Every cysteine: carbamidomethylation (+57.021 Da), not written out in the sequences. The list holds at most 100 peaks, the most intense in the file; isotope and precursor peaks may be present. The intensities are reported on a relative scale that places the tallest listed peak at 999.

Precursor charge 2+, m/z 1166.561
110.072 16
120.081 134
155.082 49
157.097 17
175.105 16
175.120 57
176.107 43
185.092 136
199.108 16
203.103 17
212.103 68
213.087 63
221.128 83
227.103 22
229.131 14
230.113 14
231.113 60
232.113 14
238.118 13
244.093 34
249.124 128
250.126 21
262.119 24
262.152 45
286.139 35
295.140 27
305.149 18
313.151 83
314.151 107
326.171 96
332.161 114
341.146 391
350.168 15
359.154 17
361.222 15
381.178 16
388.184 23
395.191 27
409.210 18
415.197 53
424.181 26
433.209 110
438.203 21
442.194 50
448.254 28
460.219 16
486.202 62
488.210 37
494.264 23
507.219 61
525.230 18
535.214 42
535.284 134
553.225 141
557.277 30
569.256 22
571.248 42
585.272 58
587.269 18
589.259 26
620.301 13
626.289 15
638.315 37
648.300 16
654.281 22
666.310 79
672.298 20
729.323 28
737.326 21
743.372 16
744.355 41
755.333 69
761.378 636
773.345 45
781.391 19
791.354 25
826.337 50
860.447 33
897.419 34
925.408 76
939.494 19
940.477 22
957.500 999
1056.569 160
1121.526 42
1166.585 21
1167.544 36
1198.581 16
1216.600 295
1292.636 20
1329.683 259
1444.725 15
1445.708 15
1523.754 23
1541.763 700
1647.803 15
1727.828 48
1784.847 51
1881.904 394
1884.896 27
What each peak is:
F immonium: 120.081
int PG: 155.082
y1: 175.120
int PD-CO: 185.092
int TP: 199.108
int TT: 203.103
int PGG: 212.103
int PD: 213.087
a2: 221.128
int EP: 227.103
b2-H2O: 231.113
int GGE: 244.093
b2: 249.124
b2 M+1: 250.126
y2: 262.152
int TPGG: 313.151
int PDI: 326.171
b3-H2O: 332.161
int PGGE: 341.146
b3: 350.168
y3: 361.222
b4-H2O: 433.209
y4: 448.254
int PDIC: 486.202
y5: 535.284
int PGGEPD: 553.225
int PDICV: 585.272
int PESSVS: 587.269
y7-H2O: 743.372
y7-NH3: 744.355
y7: 761.378
b8-H2O: 773.345
b8: 791.354
y8: 860.447
y9-H2O: 939.494
y9-NH3: 940.477
y9: 957.500
y10: 1056.569
y11-H2O: 1198.581
y11: 1216.600
y12: 1329.683
y14-H2O: 1523.754
y14: 1541.763
y16: 1727.828
y17: 1784.847
y18: 1881.904
Possible peptides:
#1 FTTTPGGEPDICVPVPESSVSR (0.99)
Mods: only the fixed ones
Theoretical neutral mass: 2331.1053 Da
Bond coverage: 17 of 21
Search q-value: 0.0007
Residues whose order the peaks leave open: F1-T2, G7-E8, P9-D10, P16-E17

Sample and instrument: The study covers Spodoptera frugiperda and Trichoplusia ni. Conditions of this sample: strain: Sf21; material: cells; extract: tryptic peptides, high pH reversed-phase prefractionated; method: MaxQuant Andromeda peak list, HCD FTMS. Proteolysis was carried out with trypsin. Charge deconvolution was applied to those fragments whose charge was readable.